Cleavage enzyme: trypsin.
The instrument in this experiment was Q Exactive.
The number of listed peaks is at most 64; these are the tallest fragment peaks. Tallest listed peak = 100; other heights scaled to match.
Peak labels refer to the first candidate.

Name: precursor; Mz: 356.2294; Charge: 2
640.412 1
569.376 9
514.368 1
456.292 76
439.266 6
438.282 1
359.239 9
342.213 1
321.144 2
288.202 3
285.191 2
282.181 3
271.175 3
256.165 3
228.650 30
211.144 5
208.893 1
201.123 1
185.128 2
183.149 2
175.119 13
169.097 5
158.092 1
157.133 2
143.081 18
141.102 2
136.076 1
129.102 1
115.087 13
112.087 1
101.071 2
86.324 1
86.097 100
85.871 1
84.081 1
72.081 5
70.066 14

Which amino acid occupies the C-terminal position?
R, arginine.

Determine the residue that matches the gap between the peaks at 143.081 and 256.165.
The two peaks differ by 113.084; this matches leucine or isoleucine (L/I), residue mass 113.084.

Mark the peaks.
mz,ion
175.119,y1 +R
288.202,y2 +L
359.239,y3 +A
456.292,y4 +P
228.650,y4²⁺
569.376,y5 +L
285.191,y5²⁺
640.412,y6 +A
143.081,b2 +AA
256.165,b3 +L
158.092,y1-NH3
271.175,y2-NH3
342.213,y3-NH3
438.282,y4-H2O
439.266,y4-NH3
115.087,a2
141.102,internal PA-CO
157.133,internal AL-CO
169.097,internal PA
183.149,internal LP-CO
185.128,internal AL
211.144,internal LP
282.181,internal ALP
70.066,immonium P
86.097,immonium L/I
112.087,immonium R-NH3

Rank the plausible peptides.
AALPALR, 0.98

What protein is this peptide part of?
Beta-galactosidase (RAM_38460, A0A9R0P4P7), residues 478 to 484; the same sequence is also encoded elsewhere (other genes: 2).